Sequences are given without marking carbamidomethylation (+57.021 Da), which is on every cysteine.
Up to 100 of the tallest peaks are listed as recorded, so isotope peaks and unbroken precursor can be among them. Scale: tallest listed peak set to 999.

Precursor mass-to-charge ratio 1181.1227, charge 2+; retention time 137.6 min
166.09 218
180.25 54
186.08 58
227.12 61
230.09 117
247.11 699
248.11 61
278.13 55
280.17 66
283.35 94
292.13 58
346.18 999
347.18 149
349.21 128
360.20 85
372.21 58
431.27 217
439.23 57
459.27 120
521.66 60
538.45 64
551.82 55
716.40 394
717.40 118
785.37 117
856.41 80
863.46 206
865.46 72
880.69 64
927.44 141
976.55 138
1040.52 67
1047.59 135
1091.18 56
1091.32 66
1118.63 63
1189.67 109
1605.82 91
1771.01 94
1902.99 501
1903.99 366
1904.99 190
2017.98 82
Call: VM[+15.9949]VIPSLSEAEAAALFPNGVTTK (firm, 99%)
Molecular formula: C105H173N25O34S
Precursor mass error: +0.5 ppm
Explained intensity: 71%
Precursor neutral mass: 2360.231 Da
Peak annotations:
- b2+, 247.11
- b2+ iso1, 248.11
- b3+, 346.18
- b3+ iso1, 347.18
- y3+, 349.21
- internal M[+15.9949]VI, 360.20
- a4+, 431.27
- b4+, 459.27
- y7+, 716.40
- y7+ iso1, 717.40
- y8+, 863.46
- y9+, 976.55
- y10+, 1047.59
- y11+, 1118.63
- y12+, 1189.67
- y16+, 1605.82
- y19+, 1902.99
- y19+ iso1, 1903.99
- y19+ iso2, 1904.99

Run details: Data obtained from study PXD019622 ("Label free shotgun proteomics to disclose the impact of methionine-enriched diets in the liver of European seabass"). Organism(s): Dicentrarchus labrax. Recorded for this sample: material: liver; time: 85 days of feeding. Digestion was done with trypsin. Instrument: Q Exactive.